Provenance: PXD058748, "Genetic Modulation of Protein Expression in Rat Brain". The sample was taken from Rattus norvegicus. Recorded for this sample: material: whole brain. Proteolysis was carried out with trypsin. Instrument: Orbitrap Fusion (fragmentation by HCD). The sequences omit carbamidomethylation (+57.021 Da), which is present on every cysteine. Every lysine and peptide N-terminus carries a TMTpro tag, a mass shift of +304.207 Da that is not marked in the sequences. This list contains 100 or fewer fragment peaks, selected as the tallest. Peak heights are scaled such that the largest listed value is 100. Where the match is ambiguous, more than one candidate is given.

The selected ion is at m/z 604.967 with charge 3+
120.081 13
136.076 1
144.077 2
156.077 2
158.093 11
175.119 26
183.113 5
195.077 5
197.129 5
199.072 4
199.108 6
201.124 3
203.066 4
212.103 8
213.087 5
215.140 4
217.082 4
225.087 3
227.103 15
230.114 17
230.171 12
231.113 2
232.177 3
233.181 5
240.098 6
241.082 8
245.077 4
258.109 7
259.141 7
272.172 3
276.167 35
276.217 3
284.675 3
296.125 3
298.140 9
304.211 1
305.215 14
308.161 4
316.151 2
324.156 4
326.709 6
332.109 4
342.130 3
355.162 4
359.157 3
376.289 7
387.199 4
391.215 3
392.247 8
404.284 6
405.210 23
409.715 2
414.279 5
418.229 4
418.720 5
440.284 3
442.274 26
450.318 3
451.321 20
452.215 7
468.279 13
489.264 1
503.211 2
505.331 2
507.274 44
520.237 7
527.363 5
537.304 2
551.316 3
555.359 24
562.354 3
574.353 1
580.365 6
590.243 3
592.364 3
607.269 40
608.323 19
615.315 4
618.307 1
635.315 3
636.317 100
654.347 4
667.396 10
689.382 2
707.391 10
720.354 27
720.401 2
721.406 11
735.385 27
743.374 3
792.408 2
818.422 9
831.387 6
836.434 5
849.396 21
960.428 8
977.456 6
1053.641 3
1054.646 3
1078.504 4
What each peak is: y_1+ at 175.119, y_2+ at 276.167, y_3+ at 405.210, y_4+ at 520.237, y_5+ at 607.269, y_6+ at 720.354, y_7+ at 849.396, y_8+ at 977.456, y_9+ at 1078.504, b_1+ at 392.247, b_2+ at 507.274, b_3+ at 636.317, b_4+ at 735.385, b_5+ at 836.434, y_1-NH3+ at 158.093, y_2-NH3+ at 259.141, y_3-H2O+ at 387.199, y_4-NH3+ at 503.211, y_5-NH3+ at 590.243, y_7-H2O+ at 831.387, y_8-NH3+ at 960.428, b_2-H2O+ at 489.264, b_3-H2O+ at 618.307, b_5-H2O+ at 818.422, a_3+ at 608.323, a_4+ at 707.391, internal VT-H2O at 183.113, internal VT at 201.124, internal SD at 203.066, internal TQ-H2O at 212.103, internal DE-CO at 217.082, internal TQ at 230.114, internal QE-H2O at 240.098, internal DE at 245.077, internal QE at 258.109, internal ISD-H2O at 298.140, internal ISD at 316.151, internal SDE at 332.109, internal TQE at 359.157, whole tag at 305.215
Best candidate: SDEVTQEISDETR, probability 99%
PTMs: only the fixed ones
Calculated monoisotopic mass: 1811.8710 Da
Intensity explained: 62%
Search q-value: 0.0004
Protein match: Mitogen-activated protein kinase kinase kinase kinase (Map4k5, A0A8I6AJ75)